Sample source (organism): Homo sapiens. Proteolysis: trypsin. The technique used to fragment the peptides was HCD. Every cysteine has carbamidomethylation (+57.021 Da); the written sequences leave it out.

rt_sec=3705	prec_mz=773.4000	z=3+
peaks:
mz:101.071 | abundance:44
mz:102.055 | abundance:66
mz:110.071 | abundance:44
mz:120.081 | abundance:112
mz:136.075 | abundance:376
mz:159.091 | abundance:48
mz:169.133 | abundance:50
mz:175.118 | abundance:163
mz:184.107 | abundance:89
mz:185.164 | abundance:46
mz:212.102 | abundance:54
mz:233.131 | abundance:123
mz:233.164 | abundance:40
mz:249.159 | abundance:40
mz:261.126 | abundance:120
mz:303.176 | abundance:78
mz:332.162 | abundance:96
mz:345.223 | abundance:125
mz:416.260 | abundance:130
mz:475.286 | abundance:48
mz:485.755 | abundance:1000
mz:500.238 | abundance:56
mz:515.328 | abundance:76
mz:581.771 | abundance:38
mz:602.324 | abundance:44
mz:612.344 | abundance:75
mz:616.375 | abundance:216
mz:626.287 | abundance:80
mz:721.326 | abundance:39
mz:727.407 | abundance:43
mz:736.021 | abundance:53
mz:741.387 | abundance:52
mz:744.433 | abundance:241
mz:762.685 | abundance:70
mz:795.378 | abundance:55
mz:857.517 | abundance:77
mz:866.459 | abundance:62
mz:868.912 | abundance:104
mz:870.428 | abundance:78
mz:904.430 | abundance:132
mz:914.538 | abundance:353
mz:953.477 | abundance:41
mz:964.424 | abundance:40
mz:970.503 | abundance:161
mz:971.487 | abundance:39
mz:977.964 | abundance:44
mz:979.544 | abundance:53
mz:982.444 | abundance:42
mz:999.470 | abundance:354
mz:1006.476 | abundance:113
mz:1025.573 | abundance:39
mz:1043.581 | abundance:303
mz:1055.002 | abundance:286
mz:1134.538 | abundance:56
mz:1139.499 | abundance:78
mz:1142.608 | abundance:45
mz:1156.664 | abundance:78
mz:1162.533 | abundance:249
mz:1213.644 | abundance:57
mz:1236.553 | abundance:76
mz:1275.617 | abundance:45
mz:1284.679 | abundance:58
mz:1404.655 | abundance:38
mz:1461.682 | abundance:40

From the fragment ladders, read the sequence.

For precursor m/z 773.4000 and charge 3+: neutral mass 2317.178 Da.

Start at 19.018 (water plus a proton) and follow the y series from the C-terminus:
y1 175.118: +156.100 = R
y2 303.176: +128.058 = Q
y3 416.260: +113.084 = L/I
y4 515.328: +99.068 = V
y5 616.375: +101.047 = T
y6 744.433: +128.058 = Q
y7 857.517: +113.084 = L/I
y8 914.538: +57.021 = G
y9 1043.581: +129.043 = E
y10 1156.664: +113.083 = L/I
From the last y ion up to MH+: 1161.52 = a gap, not read here

b series, reading in from the N-terminus, initial value a proton (1.007):
b ion 612.344: +611.337 = a gap, not read here
b ion 741.387: +129.043 = E
b ion 870.428: +129.041 = E
b ion 999.470: +129.042 = E
b ion 1162.533: +163.063 = Y
b ion 1275.617: +113.084 = L/I
b ion 1404.655: +129.038 = E
b ion 1461.682: +57.027 = G

That gives {611.337}EEEYLEGLQTVLQR; these steps do not settle the rest. I and L are not distinguished.

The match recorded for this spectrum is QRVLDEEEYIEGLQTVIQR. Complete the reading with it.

611.337 Da is QRVLD, whose residues add up to 611.339.
The peptide's calculated mass is 2317.191 Da.

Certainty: 99%
Peak labels:
- 101.071: a1
- 102.055: imm. E
- 136.075: imm. Y
- 175.118: y1
- 184.107: b3-NH3²⁺
- 303.176: y2
- 416.260: y3
- 500.238: b8²⁺
- 515.328: y4
- 581.771: b9²⁺
- 612.344: b5
- 616.375: y5
- 727.407: y6-NH3
- 741.387: b6
- 744.433: y6
- 857.517: y7
- 870.428: b7
- 914.538: y8
- 982.444: b8-NH3
- 999.470: b8
- 1025.573: y9-H2O
- 1043.581: y9
- 1134.538: a9
- 1156.664: y10
- 1162.533: b9
- 1275.617: b10
- 1404.655: b11
- 1461.682: b12